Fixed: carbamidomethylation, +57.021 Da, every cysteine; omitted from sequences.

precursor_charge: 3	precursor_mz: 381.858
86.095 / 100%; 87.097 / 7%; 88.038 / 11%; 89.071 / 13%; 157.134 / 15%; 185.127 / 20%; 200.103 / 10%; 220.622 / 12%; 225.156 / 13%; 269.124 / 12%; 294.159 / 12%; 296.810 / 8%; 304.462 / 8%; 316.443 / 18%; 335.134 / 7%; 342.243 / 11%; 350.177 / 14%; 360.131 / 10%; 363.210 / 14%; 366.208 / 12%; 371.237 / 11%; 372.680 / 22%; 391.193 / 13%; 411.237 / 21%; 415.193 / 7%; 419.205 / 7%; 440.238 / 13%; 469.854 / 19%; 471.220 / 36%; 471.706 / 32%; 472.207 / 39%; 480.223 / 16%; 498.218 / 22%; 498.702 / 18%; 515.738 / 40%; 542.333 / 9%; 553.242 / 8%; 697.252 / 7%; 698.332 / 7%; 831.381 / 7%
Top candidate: IAQDEFGHAR (firm)
PTMs: none
Molecular formula: C49H74N16O16
Theoretical neutral mass: 1142.5469 Da
Intensity explained: 48%
Backbone bonds with an ion: 5 of 9
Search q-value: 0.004
Protein's organism: Haloferax mediterranei
Measured neutral mass: 1142.552 Da
Fragment assignments: 440.238 y4, 220.622 y4^2+, 294.159 y5^2+, 831.381 y7, 480.223 y8^2+, 515.738 y9^2+, 185.127 b2, 698.332 y6-H2O, 471.220 y8-H2O^2+, 471.706 y8-NH3^2+, 157.134 a2, 200.103 internal-AQ, 86.095 immonium L/I, 87.097 immonium L/I iso1

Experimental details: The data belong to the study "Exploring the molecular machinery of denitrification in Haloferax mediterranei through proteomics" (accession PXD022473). Sample species: Haloferax mediterranei ATCC 33500. The enzyme used for digestion was trypsin. Peptide fragmentation: CID.